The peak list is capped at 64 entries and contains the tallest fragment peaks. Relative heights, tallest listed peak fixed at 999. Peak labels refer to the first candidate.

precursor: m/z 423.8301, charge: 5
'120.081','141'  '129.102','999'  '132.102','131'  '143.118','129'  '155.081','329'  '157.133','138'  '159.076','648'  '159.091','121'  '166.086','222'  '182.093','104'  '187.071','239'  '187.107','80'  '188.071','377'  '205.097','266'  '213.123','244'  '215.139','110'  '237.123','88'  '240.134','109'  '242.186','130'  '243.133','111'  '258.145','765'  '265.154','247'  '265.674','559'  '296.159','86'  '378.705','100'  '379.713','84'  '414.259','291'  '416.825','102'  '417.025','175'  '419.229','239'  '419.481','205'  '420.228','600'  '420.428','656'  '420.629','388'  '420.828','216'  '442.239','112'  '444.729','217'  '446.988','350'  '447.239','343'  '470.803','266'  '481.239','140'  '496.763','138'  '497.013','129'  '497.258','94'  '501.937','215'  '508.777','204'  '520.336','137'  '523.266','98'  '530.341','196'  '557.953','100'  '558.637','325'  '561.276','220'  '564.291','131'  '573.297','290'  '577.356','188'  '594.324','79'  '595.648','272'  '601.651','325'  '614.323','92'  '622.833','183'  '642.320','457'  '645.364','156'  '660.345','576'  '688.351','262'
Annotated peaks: 132.102 (y1); 182.093 (b2-H2O); 242.186 (y2-H2O); 265.674 (y5++); 296.159 (b3-NH3); 378.705 (y7-NH3++); 420.228 (precursor-H2O^5); 420.428 (precursor-NH3^5); 420.629 (precursor-NH3^5 iso1); 420.828 (precursor-NH3^5 iso2); 444.729 (y8++); 481.239 (b5-H2O); 501.937 (y13+++); 508.777 (y9++); 530.341 (y5); 558.637 (y15+++); 564.291 (y10-H2O++); 573.297 (y10++); 594.324 (b6-H2O); 601.651 (y16+++); 614.323 (y11-NH3++); 622.833 (y11++); 645.364 (y6); 688.351 (y12++)
Best match: QALEGLKMVEKDQDGGRKL
Conf.: 99%
Modified residues: none | Formula: C89H155N27O30S | Monoisotopic mass: 2114.1154 Da | Share of listed intensity explained: 37% | Protein: Small ribosomal subunit protein eS19 (RPS19, P39019) | Organism: Homo sapiens | Measured neutral mass: 2114.114 Da | Order not fixed by the main ion series: Q1-L3, G5-L6, D12-Q13, G15-K18

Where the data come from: Sample organism: Homo sapiens. Experimental condition: strain: HEK 293T; extract: chymotrypsin digest. Enzyme used for proteolysis: chymotrypsin. Fragmentation by HCD; spectra measured on Q Exactive.